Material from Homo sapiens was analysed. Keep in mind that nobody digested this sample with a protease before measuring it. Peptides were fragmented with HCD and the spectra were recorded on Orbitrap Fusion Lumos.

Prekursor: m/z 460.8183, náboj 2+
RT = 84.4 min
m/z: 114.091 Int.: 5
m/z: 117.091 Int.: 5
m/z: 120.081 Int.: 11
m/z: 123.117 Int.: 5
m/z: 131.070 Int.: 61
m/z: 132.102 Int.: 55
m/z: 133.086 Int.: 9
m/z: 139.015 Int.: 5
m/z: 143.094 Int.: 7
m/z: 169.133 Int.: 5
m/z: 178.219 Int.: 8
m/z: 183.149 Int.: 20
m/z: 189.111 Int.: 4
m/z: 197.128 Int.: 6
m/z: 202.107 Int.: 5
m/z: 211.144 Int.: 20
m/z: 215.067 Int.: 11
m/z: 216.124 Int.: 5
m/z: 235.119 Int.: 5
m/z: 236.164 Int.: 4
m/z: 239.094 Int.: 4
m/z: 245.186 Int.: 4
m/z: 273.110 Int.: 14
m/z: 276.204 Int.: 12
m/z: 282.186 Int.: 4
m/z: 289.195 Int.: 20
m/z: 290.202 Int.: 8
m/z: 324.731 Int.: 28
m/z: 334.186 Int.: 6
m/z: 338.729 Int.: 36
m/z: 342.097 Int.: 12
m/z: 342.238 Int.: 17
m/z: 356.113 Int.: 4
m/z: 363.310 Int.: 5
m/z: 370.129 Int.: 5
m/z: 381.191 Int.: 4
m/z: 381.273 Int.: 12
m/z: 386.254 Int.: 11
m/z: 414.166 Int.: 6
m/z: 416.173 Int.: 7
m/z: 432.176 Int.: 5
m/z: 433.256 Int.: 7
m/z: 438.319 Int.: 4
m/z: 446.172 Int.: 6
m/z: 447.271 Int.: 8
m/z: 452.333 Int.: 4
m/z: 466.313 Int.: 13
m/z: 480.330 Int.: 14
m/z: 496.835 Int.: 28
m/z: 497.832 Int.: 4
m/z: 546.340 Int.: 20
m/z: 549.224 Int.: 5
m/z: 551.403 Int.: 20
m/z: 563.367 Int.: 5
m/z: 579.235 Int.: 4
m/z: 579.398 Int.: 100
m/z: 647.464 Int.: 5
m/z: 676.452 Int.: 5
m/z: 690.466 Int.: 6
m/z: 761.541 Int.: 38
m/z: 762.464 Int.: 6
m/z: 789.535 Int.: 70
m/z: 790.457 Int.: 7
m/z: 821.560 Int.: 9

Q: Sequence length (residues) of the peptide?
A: Number of residues: 8.

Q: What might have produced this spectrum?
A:
1. VPRLIPLI (near certain, 99%)

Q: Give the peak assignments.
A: 114.091 -> y1-H2O, 132.102 -> y1, 169.133 -> a2, 197.128 -> b2, 245.186 -> y2, 290.202 -> b5(2+), 338.729 -> b6(2+), 342.238 -> y3, 438.319 -> a4, 466.313 -> b4, 480.330 -> internal PRLI, 551.403 -> a5, 579.398 -> b5, 676.452 -> b6, 690.466 -> internal PRLIPL, 761.541 -> a7, 789.535 -> b7, 821.560 -> y7